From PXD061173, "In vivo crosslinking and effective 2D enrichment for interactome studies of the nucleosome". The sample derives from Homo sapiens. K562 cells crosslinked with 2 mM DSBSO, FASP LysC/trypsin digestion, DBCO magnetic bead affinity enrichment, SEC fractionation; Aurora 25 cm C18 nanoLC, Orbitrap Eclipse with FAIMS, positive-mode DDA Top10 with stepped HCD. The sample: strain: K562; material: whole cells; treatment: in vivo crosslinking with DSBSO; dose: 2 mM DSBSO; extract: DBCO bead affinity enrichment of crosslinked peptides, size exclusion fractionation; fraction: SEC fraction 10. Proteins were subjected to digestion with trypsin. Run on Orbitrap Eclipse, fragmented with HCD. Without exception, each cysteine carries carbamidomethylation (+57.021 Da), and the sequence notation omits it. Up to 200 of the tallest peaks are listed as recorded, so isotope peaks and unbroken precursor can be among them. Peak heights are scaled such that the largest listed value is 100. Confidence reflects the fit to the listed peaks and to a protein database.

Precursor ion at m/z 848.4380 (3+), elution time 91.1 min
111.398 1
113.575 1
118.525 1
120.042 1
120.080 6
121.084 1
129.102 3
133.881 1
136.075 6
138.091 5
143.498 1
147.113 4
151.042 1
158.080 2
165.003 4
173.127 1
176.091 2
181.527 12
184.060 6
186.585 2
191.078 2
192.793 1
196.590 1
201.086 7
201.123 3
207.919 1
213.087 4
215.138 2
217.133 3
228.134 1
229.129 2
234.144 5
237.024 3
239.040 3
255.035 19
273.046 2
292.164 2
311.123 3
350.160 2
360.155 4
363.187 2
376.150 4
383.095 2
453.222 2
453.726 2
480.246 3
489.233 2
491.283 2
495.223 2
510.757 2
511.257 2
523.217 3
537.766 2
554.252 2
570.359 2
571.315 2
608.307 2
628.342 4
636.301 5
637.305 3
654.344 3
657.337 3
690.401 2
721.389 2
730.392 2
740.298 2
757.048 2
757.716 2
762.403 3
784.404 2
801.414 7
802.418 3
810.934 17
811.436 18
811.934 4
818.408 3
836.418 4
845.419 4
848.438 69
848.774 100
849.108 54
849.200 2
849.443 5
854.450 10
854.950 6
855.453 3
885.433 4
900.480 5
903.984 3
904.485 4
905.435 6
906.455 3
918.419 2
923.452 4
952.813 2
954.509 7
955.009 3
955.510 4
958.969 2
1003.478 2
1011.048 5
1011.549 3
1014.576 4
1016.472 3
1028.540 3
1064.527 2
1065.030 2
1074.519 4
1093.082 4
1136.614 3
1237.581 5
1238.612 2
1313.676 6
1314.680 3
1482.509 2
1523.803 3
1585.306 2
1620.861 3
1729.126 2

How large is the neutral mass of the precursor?
2542.292 Da, from (m/z − 1.00728) × 3.

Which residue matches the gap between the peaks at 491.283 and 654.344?
Gap: 163.061 | Match: tyrosine (Y) | Residue mass: 163.063

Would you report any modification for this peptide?
Modifications to report: none.

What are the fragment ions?
147.113,y1
234.144,y2
363.187,y3
491.283,y4
654.344,y5
801.414,y6
900.480,y7
1028.540,y8
571.315,y9++
1313.676,y11
657.337,y11++
1523.803,y13
762.403,y13++
1620.861,y14
810.934,y14++
854.450,y15++
903.984,y16++
954.509,y17++
1011.048,y18++
360.155,b3
523.217,b4
636.301,b5
836.418,b7
923.452,b8
129.102,y1-H2O
818.408,b7-H2O
905.435,b8-H2O
217.133,a2
495.223,a4
608.307,a5
848.438,p+++
376.150,int. PDY
480.246,int. PPIGD
489.233,int. PDYL
120.080,immonium F
136.075,immonium Y
121.084,immonium F isotope
637.305,b5 isotope
802.418,y6 isotope
811.436,y14++ isotope
811.934,y14++ 2nd isotope
848.774,p+++ isotope
849.108,p+++ 2nd isotope
849.443,p+++ 3rd isotope
854.950,y15++ isotope
855.453,y15++ 2nd isotope
904.485,y16++ isotope
955.009,y17++ isotope
955.510,y17++ 2nd isotope
1011.549,y18++ isotope
1314.680,y11 isotope

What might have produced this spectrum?
1) FPDYLTVSPPIGDLQVFYKESK, probability 99%